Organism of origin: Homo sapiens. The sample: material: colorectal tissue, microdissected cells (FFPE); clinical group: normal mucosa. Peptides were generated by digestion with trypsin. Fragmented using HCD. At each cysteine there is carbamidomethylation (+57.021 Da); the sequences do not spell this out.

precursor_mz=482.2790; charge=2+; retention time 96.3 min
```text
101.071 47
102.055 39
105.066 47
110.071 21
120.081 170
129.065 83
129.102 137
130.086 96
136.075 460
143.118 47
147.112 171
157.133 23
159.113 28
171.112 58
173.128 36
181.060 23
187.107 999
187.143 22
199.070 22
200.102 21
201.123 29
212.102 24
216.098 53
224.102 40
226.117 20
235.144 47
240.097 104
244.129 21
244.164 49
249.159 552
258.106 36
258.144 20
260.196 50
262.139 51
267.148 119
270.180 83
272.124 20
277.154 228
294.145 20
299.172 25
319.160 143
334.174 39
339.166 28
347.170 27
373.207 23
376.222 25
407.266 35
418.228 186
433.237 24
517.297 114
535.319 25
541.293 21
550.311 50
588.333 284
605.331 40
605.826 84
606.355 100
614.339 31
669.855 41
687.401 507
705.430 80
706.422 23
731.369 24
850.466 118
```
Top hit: LYVAVVGDK (99%)
Modified residues: none
Elemental formula: C45H74N10O13
Monoisotopic mass: 962.5437 Da
Intensity explained: 54%
Bonds covered: 8 of 8
Source protein: Arf-GAP with Rho-GAP domain, ANK repeat and PH domain-containing protein 1 (ARAP1, Q96P48)
Residues: 456-464
Taxon: Homo sapiens
Labelled peaks:
147.112: y1
262.139: y2
319.160: y3
418.228: y4
517.297: y5
588.333: y6
687.401: y7
850.466: y8
277.154: b2
376.222: b3
129.102: y1-18
130.086: y1-17
244.129: y2-18
249.159: a2
143.118: int VA-28
171.112: int VA
270.180: int VAV
272.124: int VGD
334.174: int YVA
136.075: imm Y